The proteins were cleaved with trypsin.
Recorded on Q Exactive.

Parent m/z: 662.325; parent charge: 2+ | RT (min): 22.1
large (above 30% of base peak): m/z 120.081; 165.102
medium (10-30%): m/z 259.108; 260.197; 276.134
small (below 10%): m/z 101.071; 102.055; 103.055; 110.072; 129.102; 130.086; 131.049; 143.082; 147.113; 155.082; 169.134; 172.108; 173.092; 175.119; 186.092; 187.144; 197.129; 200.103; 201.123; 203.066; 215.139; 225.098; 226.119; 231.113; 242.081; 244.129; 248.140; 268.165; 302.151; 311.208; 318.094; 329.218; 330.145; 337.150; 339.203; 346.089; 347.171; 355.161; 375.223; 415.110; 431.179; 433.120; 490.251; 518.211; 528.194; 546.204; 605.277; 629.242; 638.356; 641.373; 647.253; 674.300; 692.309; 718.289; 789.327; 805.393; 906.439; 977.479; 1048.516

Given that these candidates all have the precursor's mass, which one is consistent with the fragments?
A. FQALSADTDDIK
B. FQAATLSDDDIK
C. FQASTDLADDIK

The answer is B, FQAATLSDDDIK. b and y ions that find a matching peak: 8 for A, 12 for B and 8 for C.

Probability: 0.99
Ions assigned: 101.071 = Imm-Q; 120.081 = Imm-F; 129.102 = y(1)-H2O; 130.086 = y(1)-NH3; 143.082 = int. AA; 147.113 = y(1); 155.082 = int. AT-H2O; 172.108 = int. QA-CO; 173.092 = int. AT; 187.144 = int. TL-CO; 197.129 = int. TL-H2O; 200.103 = int. QA; 201.123 = int. LS; 203.066 = int. SD; 215.139 = int. TL; 226.119 = int. AAT-H2O; 244.129 = int. AAT; 248.140 = a(2); 259.108 = b(2)-NH3; 260.197 = y(2); 276.134 = b(2); 318.094 = int. SDD; 330.145 = b(3)-NH3; 346.089 = int. DDD; 347.171 = b(3); 375.223 = y(3); 431.179 = int. LSDD; 433.120 = int. SDDD; 490.251 = y(4); 605.277 = y(5); 674.300 = y(6)-H2O; 692.309 = y(6); 805.393 = y(7); 906.439 = y(8); 977.479 = y(9); 1048.516 = y(10)